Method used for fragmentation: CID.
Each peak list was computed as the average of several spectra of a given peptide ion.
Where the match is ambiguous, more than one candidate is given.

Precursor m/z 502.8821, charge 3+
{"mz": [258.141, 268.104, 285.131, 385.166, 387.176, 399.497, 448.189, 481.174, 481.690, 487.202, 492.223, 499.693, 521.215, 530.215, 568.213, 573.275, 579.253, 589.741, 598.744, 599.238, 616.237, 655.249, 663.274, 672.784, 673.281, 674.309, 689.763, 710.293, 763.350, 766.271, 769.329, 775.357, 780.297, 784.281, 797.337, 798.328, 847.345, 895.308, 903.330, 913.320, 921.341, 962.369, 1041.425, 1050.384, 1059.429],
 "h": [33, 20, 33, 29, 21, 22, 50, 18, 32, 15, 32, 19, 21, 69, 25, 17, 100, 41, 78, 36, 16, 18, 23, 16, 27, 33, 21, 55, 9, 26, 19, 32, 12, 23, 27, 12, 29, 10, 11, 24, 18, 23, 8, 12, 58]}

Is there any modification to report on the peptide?
No, nothing to report.

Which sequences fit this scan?
YFHPDHMSSEEK
Probability: 0.99
Runners-up: n/a

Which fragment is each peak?
258.141 y2-H2O
285.131 internal-FH
387.176 y3-H2O
399.497 y10+++
448.189 b3
481.174 internal-PDHM
481.690 y8++
487.202 internal-HPDH
492.223 y4
521.215 y9-H2O++
530.215 y9++
568.213 internal-PDHMS
579.253 y5
589.741 y10-H2O++
598.744 y10++
599.238 y10++ 13C
616.237 b10++
655.249 internal-PDHMSS
663.274 y11-H2O++
710.293 y6
847.345 y7
962.369 y8
1041.425 y9-H2O
1059.429 y9